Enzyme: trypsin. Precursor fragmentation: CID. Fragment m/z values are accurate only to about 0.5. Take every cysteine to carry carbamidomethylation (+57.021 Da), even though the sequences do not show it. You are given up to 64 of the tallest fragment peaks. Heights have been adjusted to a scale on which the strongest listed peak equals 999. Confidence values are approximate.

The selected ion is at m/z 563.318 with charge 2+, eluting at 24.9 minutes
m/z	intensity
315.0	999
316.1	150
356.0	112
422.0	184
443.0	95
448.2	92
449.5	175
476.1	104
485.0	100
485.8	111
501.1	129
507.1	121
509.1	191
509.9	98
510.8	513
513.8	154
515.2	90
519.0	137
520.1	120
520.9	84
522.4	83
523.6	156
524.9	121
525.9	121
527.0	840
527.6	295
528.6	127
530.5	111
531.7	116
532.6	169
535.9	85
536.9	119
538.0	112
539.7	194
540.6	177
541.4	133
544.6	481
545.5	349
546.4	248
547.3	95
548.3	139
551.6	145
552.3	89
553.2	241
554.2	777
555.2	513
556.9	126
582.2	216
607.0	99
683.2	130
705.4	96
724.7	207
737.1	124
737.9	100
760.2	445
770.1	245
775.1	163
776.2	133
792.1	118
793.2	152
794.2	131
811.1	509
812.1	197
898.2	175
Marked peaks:
  315.0 y3
  582.2 y6
  683.2 y7
  770.1 y8
  898.2 y9
  513.8 y11^2
  356.0 b4
  443.0 b5
  811.1 b9
  793.2 b9-H2O
  554.2 precursor-H2O^2
  812.1 b9 M+1
Rank 1: VGAQSTGPIPAK
How sure: confident, 99%
Runners-up: none close
Elemental formula: C49H84N14O16; Share of listed intensity explained: 29%; Backbone bonds with an ion: 6 of 11; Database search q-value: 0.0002; Neutral mass: 1124.621 Da; Order taken from the database: G2-A3, G7-I9, P10-K12